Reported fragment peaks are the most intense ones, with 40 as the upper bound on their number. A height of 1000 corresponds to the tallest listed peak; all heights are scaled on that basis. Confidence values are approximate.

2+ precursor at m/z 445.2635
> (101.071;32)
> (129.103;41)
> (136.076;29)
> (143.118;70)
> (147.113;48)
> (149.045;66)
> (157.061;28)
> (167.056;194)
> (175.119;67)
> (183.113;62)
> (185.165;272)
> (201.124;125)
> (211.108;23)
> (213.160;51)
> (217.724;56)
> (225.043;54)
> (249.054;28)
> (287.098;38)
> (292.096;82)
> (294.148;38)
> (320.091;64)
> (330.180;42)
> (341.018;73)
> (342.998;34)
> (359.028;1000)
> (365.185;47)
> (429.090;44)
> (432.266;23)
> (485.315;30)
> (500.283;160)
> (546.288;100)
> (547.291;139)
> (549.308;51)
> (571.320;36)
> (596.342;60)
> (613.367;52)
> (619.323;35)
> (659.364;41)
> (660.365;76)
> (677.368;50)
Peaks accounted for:
imm Q: 101.071
y1-H2O: 129.103
y1: 147.113
a2: 185.165
b2: 213.160
y2: 294.148
y3: 365.185
y5: 549.308
y6-CH4SO: 613.367
y6: 677.368
Rank 1: VIQALAM[Oxidation]K (99%)
Calculated monoisotopic mass: 888.5103 Da
Mass error: +2.4 ppm
Cleavages seen: 5 of 7
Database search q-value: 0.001
From protein: Leucine-rich PPR motif-containing protein, mitochondrial (LRPPRC, P42704)
Order not fixed by the main ion series: V1-I2, A4-L5

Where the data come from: Sample species: Homo sapiens. Conditions of this sample: material: CD4+ T helper cells (TH0 culture); treatment: UV crosslinking; extract: oligo-dT RNA interactome capture eluate, RNase treated. Protease: trypsin. Instrument and fragmentation method: Q Exactive HF, HCD.